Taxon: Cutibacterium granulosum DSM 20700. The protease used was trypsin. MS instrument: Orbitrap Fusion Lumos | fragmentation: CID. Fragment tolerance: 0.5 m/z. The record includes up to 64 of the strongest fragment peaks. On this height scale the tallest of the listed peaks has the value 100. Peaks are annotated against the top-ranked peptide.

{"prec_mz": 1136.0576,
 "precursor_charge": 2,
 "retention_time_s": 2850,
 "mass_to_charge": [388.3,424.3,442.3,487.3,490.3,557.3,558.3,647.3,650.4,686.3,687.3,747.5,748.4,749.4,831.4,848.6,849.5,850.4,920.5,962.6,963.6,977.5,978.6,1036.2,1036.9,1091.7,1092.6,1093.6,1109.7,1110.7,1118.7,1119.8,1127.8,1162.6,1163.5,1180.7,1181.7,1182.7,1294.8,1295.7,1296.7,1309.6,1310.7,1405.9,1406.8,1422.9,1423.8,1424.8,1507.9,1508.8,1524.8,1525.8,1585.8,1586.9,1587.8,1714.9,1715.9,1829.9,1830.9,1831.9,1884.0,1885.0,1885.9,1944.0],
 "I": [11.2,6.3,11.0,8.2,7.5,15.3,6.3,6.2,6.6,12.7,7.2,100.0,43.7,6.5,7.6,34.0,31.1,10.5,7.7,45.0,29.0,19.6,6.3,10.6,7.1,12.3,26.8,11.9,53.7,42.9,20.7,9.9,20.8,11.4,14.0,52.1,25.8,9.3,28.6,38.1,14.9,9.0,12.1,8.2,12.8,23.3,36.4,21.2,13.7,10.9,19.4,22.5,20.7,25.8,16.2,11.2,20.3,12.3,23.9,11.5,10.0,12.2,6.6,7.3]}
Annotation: y7 (747.5) | y10 (1109.7) | y11 (1180.7) | y9 (962.6) | y7 iso1 (748.4) | y10 iso1 (1110.7) | b12 (1423.8) | y8 (848.6) | y9 iso1 (963.6) | y12 (1294.8) | y10-NH3 (1092.6) | y11 iso1 (1181.7) | y13 (1422.9) | b13 iso1 (1525.8) | b12 iso1 (1424.8) | y14 (1585.8) | b8 (977.5) | b13 (1524.8) | b5 (557.3) | b13-NH3 (1507.9) | b12-NH3 (1406.8) | b6 (686.3) | y16 (1829.9) | b9 or y10-H2O (1091.7) | b16 iso1 (1885.0) | y10-NH3 iso1 (1093.6) | b10 (1162.6) | y15 (1714.9) | y4 (388.3) | b4 (442.3) | b13-NH3 iso1 (1508.8) | y18²⁺ (1036.2) | b16 (1884.0) | b11 (1309.6) | y13-NH3 or b12-H2O (1405.9) | y5 (487.3) | b7-H2O (831.4) | b6 iso1 (687.3) | y6 (650.4) | b4-H2O (424.3) | b5 iso1 (558.3) | b8 iso1 (978.6)
Peptide: AEKIDEYQNAFNTPYVAAAR (very strong)
Chemical formula: C101H151N27O33
Mass error: +1.7 ppm
Matched intensity: 73%
Bonds covered: 14 of 19
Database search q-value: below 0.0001
Source protein: Methylmalonyl-CoA carboxyltransferase (H641_04588, U1EZ43)
Taxon: Cutibacterium granulosum